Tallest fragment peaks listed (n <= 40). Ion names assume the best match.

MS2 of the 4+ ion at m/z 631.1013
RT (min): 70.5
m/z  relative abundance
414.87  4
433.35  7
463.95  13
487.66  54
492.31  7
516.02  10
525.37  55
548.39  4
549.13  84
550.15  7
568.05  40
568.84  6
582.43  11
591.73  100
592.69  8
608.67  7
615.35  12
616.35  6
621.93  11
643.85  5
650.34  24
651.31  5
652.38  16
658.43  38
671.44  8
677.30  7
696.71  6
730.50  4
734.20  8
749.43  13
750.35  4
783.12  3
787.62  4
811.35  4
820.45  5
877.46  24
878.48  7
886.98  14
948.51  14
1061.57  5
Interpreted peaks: [(492.31, "y4"), (650.34, "y6 +TG"), (749.43, "y7 +V"), (820.45, "y8 +A"), (877.46, "y9 +G"), (948.51, "y10 +A"), (1061.57, "y11 +I"), (621.93, "b7 2+"), (787.62, "b10 2+ +FAI"), (525.37, "b10 3+"), (568.05, "b12 3+ +AG"), (886.98, "b13 2+ +A"), (591.73, "b13 3+"), (658.43, "b15 3+ +VT"), (734.20, "b18 3+ +GGL"), (549.13, "b11 3+ or y5"), (651.31, "y6 iso1"), (750.35, "y7 iso1"), (878.48, "y9 iso1")]
ID: [+229.1629]-NK[+229.1629]DAMSHFAIAGAVTGGLFR (0.99)
Elemental formula: C107[13C]8H183N29[15N]2O30S
Error: +3.3 ppm
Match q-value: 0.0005
Source protein: Complex I assembly factor TIMMDC1, mitochondrial (Timmdc1, Q8BUY5)
Protein positions: 161-180
Organism: Mus musculus
Order not shown by the fragments: N1-H7, F8-A9, G17-L18, F19-R20

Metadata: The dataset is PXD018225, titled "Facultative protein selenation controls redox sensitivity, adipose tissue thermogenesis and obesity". The sample was sourced from Mus musculus. Protein cleavage by trypsin. The instrument in this experiment was LTQ Orbitrap Velos; ions were fragmented by CID. MS2 resolution: low (0.5 m/z tolerance).